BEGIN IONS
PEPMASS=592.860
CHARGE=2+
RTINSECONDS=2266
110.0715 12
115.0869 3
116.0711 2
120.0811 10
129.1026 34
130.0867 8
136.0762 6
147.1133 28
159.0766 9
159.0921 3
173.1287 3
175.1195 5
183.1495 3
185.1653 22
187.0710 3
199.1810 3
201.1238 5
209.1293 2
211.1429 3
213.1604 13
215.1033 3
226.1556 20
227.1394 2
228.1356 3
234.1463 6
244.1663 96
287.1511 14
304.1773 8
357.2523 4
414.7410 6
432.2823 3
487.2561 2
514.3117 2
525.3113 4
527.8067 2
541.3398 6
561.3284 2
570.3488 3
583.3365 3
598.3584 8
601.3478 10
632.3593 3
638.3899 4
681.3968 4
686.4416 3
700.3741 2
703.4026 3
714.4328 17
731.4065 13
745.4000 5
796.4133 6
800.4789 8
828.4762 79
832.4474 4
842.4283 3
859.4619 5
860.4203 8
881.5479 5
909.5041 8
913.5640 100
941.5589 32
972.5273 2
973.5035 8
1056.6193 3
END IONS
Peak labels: y1 147.1133 | y2 244.1663 | y3 357.2523 | y8 881.5479 | b2 304.1773 | b4 514.3117 | b5 601.3478 | b6 714.4328 | b7 828.4762 | b7(2+) 414.7410 | b8 941.5589 | y1-18 129.1026 | y1-17 130.0867 | y2-18 226.1556 | y2-17 227.1394 | b2-17 287.1511 | b5-18 583.3365 | a6 686.4416 | a7 800.4789 | a8 913.5640 | internal LS-28 173.1287 | internal PL-28 183.1495 | internal LS 201.1238 | internal PL 211.1429 | internal LN 228.1356 | internal PLSLNI 638.3899 | immonium F 120.0811
Top hit: FRPLSLNIPK (near certain, 99%)
Modified residues: none | Chemical formula: C56H93N15O13 | Cleavages seen: 7 of 9 | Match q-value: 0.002 | Residues the ladder does not order: F1-R2, P3-L4

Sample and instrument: Cleavage enzyme: trypsin. Precursors were fragmented using HCD.